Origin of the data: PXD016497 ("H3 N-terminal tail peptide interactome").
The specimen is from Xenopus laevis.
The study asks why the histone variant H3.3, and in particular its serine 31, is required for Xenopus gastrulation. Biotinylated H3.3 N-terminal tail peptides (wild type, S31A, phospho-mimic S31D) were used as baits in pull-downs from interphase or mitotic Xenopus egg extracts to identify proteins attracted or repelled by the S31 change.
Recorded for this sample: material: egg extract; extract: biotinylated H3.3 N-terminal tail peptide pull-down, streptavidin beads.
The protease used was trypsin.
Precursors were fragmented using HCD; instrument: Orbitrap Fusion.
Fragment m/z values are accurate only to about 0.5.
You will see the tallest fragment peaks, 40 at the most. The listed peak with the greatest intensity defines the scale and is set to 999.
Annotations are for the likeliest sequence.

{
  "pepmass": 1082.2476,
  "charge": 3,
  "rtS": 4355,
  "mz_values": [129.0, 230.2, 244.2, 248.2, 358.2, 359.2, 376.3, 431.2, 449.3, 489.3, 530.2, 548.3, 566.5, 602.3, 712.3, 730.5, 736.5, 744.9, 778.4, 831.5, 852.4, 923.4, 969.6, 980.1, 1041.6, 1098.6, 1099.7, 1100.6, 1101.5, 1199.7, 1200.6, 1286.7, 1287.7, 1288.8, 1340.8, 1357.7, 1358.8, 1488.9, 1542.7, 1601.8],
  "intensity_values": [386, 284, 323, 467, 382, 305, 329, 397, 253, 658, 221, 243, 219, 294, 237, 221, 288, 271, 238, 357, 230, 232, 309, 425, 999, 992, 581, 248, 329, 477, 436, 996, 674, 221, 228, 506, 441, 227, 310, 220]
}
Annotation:
y1-H2O: 129.0
y2-H2O: 230.2
y2: 248.2
y3-H2O: 358.2
y3: 376.3
b4-H2O: 431.2
b4: 449.3
y4: 489.3
b5-H2O: 530.2
b5: 548.3
y5: 602.3
y6-H2O: 712.3
y6: 730.5
b14++: 744.9
y7: 831.5
b16++: 852.4
b19++: 980.1
y9: 1041.6
y10: 1098.6
y10 M+1: 1099.7
b10: 1101.5
y11: 1199.7
y11 M+1: 1200.6
y12: 1286.7
y12 M+1: 1287.7
y13: 1357.7
y13 M+1: 1358.8
b14: 1488.9
y15: 1542.7
b15: 1601.8
Match: MMSVVQTKPVQTSAITGQASTGPLTQIIQTK, 99%
Mods: none
Elemental formula: C139H242N38O46S2
Mass error: +0.1 ppm
Matched intensity: 83%
Bonds covered: 17 of 30
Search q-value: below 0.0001
Measured neutral mass: 3243.721 Da
Order not shown by the fragments: M1-V4, Q6-V10, Q11-A14, G17-Q18, P23-L24, T30-K31